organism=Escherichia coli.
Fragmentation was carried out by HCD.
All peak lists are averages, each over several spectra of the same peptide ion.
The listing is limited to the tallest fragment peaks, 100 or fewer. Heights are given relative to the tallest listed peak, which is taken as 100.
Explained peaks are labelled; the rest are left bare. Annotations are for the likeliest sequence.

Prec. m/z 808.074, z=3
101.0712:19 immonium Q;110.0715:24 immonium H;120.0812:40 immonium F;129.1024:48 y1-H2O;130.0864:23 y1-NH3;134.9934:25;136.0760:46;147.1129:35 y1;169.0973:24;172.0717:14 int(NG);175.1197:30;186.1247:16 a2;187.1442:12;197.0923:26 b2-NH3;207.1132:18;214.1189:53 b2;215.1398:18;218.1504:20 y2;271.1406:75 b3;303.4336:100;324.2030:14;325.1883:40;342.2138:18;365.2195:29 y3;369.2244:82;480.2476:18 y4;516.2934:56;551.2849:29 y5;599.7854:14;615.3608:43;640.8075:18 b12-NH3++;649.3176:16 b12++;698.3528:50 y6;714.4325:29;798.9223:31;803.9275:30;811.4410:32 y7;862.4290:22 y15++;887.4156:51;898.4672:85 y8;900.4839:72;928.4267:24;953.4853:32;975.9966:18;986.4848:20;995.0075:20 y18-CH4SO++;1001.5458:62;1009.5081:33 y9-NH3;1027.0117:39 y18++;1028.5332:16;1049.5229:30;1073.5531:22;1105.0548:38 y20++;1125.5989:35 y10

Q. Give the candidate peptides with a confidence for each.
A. VNGVSELHSNLM[+15.9949]VQSLFADFAK - 0.99

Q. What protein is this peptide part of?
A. Glycogen phosphorylase (glgP, P0AC86), residues 434 to 455.

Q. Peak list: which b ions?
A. b2, b3 and b12.

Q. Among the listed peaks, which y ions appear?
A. y1, y2, y3, y4, y5, y6, y7, y8, y10, y15, y18 and y20.

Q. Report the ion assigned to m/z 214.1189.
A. m/z 214.1189 is assigned as b2, that is, the first 2 residues (VN), charge 1+.